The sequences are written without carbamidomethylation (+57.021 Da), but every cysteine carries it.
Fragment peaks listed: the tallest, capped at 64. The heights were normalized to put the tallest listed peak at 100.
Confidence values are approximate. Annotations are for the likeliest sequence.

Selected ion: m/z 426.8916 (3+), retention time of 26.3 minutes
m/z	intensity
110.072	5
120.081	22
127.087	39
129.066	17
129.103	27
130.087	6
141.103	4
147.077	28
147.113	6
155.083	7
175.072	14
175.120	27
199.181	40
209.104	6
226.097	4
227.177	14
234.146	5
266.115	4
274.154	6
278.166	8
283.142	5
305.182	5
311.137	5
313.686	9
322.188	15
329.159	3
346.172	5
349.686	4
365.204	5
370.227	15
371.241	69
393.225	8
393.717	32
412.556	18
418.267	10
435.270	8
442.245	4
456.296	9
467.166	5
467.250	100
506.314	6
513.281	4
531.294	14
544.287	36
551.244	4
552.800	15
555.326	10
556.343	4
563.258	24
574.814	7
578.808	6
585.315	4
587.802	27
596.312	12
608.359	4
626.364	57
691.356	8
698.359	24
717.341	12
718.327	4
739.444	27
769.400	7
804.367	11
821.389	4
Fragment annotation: 175.12 is y1 +R, 371.24 is y3 +PV, 365.20 is y6++ +SRD, 393.72 is y7++ +G, 467.25 is y8++ +F, 552.80 is y9++ +K[+43.0058], 596.31 is y10++ +S, 175.07 is b2 +SS, 346.17 is b3 +K[+43.0058], 769.40 is y7-NH3, 544.29 is y9-NH3++, 587.80 is y10-NH3++, 147.08 is a2, 120.08 is Imm-F
Shortlist:
  SSK[+43.0058]FGSRDPVR: 90%
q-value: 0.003; Measured neutral mass: 1277.653 Da; Residues whose order the peaks leave open: S6-D8, P9-V10

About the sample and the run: Species listed for the study: Anolis carolinensis and Pogona vitticeps. The sample: material: back skin. The protease here was trypsin. Fragment spectra were generated by HCD and measured on Orbitrap Exploris 480.